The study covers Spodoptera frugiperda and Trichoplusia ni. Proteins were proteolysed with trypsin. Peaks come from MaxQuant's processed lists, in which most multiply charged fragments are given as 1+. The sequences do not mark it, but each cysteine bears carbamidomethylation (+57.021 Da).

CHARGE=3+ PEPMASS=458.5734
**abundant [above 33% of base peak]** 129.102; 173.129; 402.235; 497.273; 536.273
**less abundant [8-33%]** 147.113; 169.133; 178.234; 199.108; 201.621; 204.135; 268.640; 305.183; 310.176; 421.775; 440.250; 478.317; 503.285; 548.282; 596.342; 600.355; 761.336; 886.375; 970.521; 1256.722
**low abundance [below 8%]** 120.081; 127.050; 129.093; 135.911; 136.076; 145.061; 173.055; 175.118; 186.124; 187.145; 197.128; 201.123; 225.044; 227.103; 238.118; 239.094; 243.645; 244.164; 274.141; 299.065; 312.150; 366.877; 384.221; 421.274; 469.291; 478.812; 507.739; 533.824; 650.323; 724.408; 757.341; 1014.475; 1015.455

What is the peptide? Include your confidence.
DGKPVVQNPEYK (firm)

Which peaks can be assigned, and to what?
129.102 = y1-H2O; 136.076 = immonium Y; 145.061 = a2; 147.113 = y1; 173.055 = b2; 268.640 = y4++; 310.176 = y2; 497.273 = b5; 536.273 = y4; 596.342 = b6; 724.408 = b7

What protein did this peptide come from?
Signal recognition particle 14 kDa protein (LOC113498935, A0A7E5W3C2, Trichoplusia ni), residues 43 to 54.

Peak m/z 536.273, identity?
m/z 536.273 is assigned as y4, that is, the last 4 residues (PEYK), charge 1+.

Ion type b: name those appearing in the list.
b2, b5, b6 and b7.

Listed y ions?
y1, y2 and y4.